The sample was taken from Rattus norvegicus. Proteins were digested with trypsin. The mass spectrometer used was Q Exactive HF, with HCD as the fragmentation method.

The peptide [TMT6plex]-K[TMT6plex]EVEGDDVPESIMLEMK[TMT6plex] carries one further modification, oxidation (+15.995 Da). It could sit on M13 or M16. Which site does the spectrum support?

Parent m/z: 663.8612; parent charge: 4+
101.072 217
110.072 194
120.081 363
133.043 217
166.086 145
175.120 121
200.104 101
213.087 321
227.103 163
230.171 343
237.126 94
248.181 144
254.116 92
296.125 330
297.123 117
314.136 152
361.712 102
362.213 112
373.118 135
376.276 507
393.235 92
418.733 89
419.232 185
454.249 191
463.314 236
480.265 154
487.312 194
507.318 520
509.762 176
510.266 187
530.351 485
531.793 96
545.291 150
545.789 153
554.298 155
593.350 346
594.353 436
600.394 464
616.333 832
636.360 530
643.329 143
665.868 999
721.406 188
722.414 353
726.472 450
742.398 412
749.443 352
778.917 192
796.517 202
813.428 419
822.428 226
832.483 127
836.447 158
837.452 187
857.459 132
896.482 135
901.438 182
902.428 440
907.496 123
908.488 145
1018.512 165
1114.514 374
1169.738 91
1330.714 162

The site of modification is M13; the peptide is [TMT6plex]-K[TMT6plex]EVEGDDVPESIM[Oxidation]LEMK[TMT6plex]. The site that agrees with y2 at 507.318, y3 at 636.360 and y4 at 749.443 is M13 and not M16.

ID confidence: secure, 99%
Ions assigned:
376.276 y1
507.318 y2
636.360 y3
749.443 y4
896.482 y5
616.333 b7++
665.868 b8++
778.917 b10++
822.428 b11++
832.483 y5-CH4SO
813.428 b11-H2O++
296.125 int. PES-H2O
314.136 int. PES
230.171 tag ion